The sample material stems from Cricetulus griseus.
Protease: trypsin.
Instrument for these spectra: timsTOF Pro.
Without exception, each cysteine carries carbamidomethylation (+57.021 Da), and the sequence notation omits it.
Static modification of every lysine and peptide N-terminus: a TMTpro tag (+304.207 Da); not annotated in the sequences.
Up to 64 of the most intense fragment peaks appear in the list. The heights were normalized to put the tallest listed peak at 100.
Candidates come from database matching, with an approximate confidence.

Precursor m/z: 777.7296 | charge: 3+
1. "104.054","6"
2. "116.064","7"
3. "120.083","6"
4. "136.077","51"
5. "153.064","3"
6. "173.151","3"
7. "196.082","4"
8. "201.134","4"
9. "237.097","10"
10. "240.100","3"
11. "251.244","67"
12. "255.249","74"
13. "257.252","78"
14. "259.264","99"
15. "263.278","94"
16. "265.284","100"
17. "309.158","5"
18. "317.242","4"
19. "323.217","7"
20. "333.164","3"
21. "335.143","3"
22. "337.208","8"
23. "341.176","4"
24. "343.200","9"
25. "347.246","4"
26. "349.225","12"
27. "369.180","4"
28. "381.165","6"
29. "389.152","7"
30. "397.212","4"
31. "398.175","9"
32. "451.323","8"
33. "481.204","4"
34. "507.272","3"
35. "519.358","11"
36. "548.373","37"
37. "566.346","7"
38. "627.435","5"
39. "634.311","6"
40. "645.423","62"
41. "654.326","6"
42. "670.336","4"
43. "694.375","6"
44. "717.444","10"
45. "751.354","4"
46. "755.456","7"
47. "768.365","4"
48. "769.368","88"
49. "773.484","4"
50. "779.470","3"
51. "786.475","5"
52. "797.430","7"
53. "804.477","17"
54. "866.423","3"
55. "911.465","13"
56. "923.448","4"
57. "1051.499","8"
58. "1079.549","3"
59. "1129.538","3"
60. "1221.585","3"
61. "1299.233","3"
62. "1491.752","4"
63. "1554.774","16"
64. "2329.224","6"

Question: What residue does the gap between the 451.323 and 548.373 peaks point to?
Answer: Subtraction gives 97.050, which matches the residue mass of proline (P) (97.053).

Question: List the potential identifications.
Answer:
  SDFDPGQDTYQQPPK | 99%

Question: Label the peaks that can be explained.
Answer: {"imm F": 120.08, "imm Y": 136.08, "y3++": 323.22, "y1": 451.32, "b2": 507.27, "y2": 548.37, "y3": 645.42, "b4-H2O": 751.35, "b4": 769.37, "y4": 773.48, "b5": 866.42, "b6": 923.45, "b7": 1051.50}

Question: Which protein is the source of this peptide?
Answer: Aconitate hydratase, mitochondrial (LOC100753154, A0A9J7KFG6), residues 532 to 546; the same sequence is also encoded elsewhere (other genes: 4).

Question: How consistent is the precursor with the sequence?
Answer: m/z calculated: 777.7298. Resulting error: -0.3 ppm.